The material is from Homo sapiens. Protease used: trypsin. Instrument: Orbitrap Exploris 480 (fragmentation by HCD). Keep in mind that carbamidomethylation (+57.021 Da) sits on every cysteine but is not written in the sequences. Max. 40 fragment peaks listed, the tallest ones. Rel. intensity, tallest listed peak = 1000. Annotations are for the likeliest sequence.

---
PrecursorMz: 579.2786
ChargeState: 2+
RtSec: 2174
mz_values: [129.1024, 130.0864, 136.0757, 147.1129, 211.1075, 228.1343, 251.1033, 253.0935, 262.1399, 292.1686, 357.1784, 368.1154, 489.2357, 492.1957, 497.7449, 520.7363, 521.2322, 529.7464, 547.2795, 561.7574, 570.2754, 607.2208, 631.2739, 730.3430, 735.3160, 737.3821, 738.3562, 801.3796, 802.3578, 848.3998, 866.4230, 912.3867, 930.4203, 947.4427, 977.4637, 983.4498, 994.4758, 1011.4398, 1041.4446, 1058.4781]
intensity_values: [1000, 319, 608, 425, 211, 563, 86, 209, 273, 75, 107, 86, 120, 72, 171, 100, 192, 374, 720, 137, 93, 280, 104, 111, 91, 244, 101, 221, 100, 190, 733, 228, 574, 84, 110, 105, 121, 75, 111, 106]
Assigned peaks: 129.1024 y1-H2O+ | 130.0864 y1-NH3+ | 147.1129 y1+ | 211.1075 b2-NH3+ | 228.1343 b2+ | 357.1784 b3+ | 497.7449 y9-CH4SO++ | 520.7363 y9-H2O++ | 521.2322 y9-NH3++ | 529.7464 y9++ | 547.2795 precursor-CH4SO++ | 570.2754 precursor-H2O++ | 631.2739 y5+ | 730.3430 y6+ | 737.3821 y7-CH4SO+ | 801.3796 y7+ | 866.4230 y8-CH4SO+ | 912.3867 b8+ | 930.4203 y8+ | 947.4427 b9-CH4SO+ | 983.4498 a9+ | 994.4758 y9-CH4SO+ | 1011.4398 b9+ | 1041.4446 y9-NH3+ | 1058.4781 y9+
Top hit: VQEAVESM[Oxidation]VK with a sodium ion in place of a proton (+21.982 Da) (unlocalised) (90%)
Protein match: Protein FAM136A (FAM136A, Q96C01)
Location: 9-18
Species: Homo sapiens